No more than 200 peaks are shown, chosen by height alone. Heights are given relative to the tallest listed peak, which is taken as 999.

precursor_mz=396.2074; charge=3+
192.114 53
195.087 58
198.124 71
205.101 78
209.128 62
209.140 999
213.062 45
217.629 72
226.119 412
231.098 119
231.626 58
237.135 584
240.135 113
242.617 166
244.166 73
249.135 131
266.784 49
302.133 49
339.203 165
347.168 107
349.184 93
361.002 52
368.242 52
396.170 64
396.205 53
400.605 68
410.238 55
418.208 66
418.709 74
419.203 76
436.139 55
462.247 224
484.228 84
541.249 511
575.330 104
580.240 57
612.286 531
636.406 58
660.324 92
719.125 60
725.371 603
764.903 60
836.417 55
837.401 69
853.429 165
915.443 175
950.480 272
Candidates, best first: {"HVPQLAGHGDR": "near certain, 99%"}
Modifications: none
Formula: C50H79N19O15
Explained intensity: 73%
Backbone bonds with an ion: 7 of 10
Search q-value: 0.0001
Measured neutral mass: 1185.600 Da
Order not fixed by the main ion series: H1-V2, G9-R11
Peak annotations:
  347.168 y(3)
  484.228 y(4)
  242.617 y(4)^2+
  541.249 y(5)
  612.286 y(6)
  725.371 y(7)
  853.429 y(8)
  950.480 y(9)
  237.135 b(2)
  462.247 b(4)
  231.626 b(4)^2+
  575.330 b(5)
  418.709 y(8)-NH3^2+
  209.140 a(2)
  396.205 precursor^3+
  195.087 internal GH
  198.124 internal PQ-CO
  226.119 internal PQ
  339.203 internal PQL
  410.238 internal PQLA

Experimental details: The sample is from Saccharomyces cerevisiae. Strep-Tactin affinity pull-down eluates reduced (TCEP), alkylated (IAA), S-trap tryptic digestion, OASIS desalting; nano-LC C18 (50 cm) 90 min gradient, data-dependent HCD on Orbitrap Fusion Lumos. Conditions of this sample: material: affinity pull-down eluate. The digestion used trypsin. Spectra from Orbitrap Fusion Lumos. Peaks come from MaxQuant's processed lists, in which most multiply charged fragments are given as 1+.